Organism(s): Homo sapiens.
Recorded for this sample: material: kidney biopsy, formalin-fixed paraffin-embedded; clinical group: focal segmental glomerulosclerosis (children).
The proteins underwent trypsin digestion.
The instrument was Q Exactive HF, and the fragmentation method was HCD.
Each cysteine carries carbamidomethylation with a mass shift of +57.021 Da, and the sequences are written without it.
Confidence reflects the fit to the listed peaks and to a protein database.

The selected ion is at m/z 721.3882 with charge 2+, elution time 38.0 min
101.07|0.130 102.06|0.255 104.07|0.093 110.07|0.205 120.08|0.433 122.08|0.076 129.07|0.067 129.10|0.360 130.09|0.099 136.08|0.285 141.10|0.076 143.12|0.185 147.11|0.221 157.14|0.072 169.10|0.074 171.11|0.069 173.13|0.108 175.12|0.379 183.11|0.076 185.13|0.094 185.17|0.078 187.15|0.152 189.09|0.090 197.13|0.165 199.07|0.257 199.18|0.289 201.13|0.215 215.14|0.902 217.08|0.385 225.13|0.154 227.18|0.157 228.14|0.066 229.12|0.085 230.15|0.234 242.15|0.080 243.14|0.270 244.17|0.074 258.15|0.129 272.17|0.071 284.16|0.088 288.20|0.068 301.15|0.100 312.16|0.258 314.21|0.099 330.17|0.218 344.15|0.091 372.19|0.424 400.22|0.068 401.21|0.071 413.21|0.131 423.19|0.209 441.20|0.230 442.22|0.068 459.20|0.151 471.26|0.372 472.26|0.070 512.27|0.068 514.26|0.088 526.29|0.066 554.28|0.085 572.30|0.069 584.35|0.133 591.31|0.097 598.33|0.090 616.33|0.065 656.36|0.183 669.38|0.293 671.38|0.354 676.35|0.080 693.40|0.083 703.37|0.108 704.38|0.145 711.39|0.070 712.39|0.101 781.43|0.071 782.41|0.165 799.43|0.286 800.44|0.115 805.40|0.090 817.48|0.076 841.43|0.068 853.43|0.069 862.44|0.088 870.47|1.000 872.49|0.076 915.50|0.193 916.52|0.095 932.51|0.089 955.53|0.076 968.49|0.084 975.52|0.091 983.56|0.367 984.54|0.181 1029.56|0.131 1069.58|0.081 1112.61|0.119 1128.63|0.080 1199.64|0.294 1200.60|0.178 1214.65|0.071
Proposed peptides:
#1 ELSEIAQSIVAN[Ammonia-loss]GK (confidence 65%)
Precursor neutral mass: 1440.762 Da
Assignments:
  870.47 y9
  215.14 a2
  372.19 y4
  217.08 int. SE
  471.26 y5
  983.56 y10
  129.10 y1-H2O
  671.38 y7
  1199.64 y12
  799.43 y8
  243.14 b2
  312.16 b3-H2O
  199.07 int. SE-H2O
  102.06 a1
  441.20 b4-H2O
  147.11 y1
  330.17 b3
  201.13 int. LS
  143.12 int. VA-CO
  782.41 y8-NH3
  225.13 b2-H2O
  459.20 b4
  584.35 y6
  101.07 immonium Q
  1112.61 y11
  173.13 int. LS-CO
  712.39 parent-H2O(2+)
  301.15 y3
  130.09 y1-NH3
  591.31 y12-H2O(2+)
  185.13 int. IA
  189.09 int. SE-CO
  554.28 b5-H2O
  183.11 int. LS-H2O
  157.14 int. IA-CO
  401.21 int. SEIA
  781.43 y8-H2O
  171.11 int. VA
  572.30 b5
  853.43 y9-NH3
  400.22 y8(2+)